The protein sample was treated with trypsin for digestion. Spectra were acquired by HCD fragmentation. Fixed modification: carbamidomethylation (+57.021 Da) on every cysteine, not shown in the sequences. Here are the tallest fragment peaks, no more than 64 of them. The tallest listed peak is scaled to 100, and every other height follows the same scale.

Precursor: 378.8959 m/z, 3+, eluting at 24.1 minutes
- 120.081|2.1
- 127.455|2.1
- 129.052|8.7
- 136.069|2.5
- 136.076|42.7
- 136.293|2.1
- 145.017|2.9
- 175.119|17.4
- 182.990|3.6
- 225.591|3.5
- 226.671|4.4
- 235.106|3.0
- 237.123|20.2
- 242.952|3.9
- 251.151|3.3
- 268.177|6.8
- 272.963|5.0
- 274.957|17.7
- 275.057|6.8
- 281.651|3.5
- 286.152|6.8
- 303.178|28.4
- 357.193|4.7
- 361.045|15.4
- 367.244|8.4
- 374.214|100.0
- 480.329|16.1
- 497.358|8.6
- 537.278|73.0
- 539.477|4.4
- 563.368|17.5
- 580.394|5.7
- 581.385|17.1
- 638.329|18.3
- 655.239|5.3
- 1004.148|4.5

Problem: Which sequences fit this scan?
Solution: KRVITYAQR (prob. 99%)

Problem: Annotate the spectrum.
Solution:
* 136.08 = immonium Y
* 175.12 = y(1)
* 235.11 = internal YA
* 268.18 = b(2)-NH3
* 286.15 = y(2)-NH3
* 303.18 = y(2)
* 357.19 = y(3)-NH3
* 367.24 = b(3)-NH3
* 374.21 = y(3)
* 480.33 = b(4)-NH3
* 497.36 = b(4)
* 537.28 = y(4)
* 580.39 = b(5)-H2O
* 581.39 = b(5)-NH3
* 638.33 = y(5)

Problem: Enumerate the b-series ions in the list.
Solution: b4.